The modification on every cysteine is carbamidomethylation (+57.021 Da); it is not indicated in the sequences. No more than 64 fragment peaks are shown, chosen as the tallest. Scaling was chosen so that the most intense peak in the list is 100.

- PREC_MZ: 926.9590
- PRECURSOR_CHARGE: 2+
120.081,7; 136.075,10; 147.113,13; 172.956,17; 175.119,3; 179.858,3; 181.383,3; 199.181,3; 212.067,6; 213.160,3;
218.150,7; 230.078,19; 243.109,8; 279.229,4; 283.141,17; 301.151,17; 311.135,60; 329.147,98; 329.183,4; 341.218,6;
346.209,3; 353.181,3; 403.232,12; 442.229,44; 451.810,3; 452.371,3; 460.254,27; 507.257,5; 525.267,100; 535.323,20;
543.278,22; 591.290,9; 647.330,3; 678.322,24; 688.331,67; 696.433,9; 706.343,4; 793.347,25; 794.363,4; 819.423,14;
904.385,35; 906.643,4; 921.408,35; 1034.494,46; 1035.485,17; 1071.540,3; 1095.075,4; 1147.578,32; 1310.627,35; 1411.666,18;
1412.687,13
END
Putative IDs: {"(fo)-NSVLTYLLQDSMGGQAK": "highly likely, 85%"}
Modified residues: formylation on the N-terminus; Calculated monoisotopic mass: 1851.9037 Da; Precursor mass error: -0.1 ppm; Matched intensity: 84%; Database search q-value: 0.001; Source protein: Kinesin-like protein (Tb10.61.1750, Q388B7); Position in protein: 765-781; Observed mass: 1851.903 Da; Order not shown by the fragments: N1-S2
Fragment annotation: 525.267 b5-H2O | 329.147 b3 | 688.331 b6-H2O | 311.135 b3-H2O | 1034.494 y10 | 442.229 b4 | 1310.627 y12 | 921.408 y9 | 904.385 y9-NH3 | 1147.578 y11 | 460.254 y5 | 793.347 y8 | 678.322 y7 | 543.278 b5 | 230.078 b2 | 1411.666 y13 | 301.151 a3 | 819.423 b7 | 147.113 y1 | 403.232 y4 | 136.075 Imm-Y | 591.290 y6 | 243.109 internal-GGQ | 218.150 y2 | 212.067 b2-H2O | 706.343 b6 | 329.183 y3-NH3 | 346.209 y3 | 213.160 internal-VL

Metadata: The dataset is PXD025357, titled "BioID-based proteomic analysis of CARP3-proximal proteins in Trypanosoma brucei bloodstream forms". The sample comes from Trypanosoma brucei. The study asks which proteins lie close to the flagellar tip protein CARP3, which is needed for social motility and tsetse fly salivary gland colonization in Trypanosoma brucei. Experimental condition: material: cells; time: bloodstream form. Protease used: trypsin. These spectra were measured on Q Exactive. Peaks come from MaxQuant's processed lists, in which most multiply charged fragments are given as 1+.